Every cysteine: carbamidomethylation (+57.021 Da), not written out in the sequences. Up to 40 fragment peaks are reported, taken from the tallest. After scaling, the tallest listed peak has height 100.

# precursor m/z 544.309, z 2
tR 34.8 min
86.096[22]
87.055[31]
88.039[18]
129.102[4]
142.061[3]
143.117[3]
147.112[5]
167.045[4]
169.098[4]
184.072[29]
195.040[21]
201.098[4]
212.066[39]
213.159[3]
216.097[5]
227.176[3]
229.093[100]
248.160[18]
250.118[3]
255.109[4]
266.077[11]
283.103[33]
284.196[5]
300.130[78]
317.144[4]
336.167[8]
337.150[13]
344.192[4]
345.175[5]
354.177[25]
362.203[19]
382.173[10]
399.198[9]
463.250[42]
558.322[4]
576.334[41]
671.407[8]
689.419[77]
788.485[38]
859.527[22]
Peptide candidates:
1) NNAVILTNTK | 99%
Modifications: none | Formula: C46H82N14O16 | Explained intensity: 81% | Bond coverage: 8 of 9 | Observed mass: 1086.603 Da
Identified fragments: 229.093 = b2, 300.130 = b3, 689.419 = y6, 463.250 = y4, 576.334 = y5, 212.066 = b2-NH3, 788.485 = y7, 283.103 = b3-NH3, 87.055 = a1, 859.527 = y8, 86.096 = L/I immonium, 362.203 = y3, 248.160 = y2, 382.173 = b4-NH3, 399.198 = b4, 671.407 = y6-H2O, 345.175 = y3-NH3, 147.112 = y1, 216.097 = internal TN, 284.196 = internal AVI, 558.322 = y5-H2O, 129.102 = y1-H2O, 201.098 = a2, 317.144 = internal TNT, 344.192 = y3-H2O, 213.159 = internal VI, 227.176 = internal IL

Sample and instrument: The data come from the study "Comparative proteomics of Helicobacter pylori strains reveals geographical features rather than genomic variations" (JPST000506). Proteolysis was carried out with trypsin.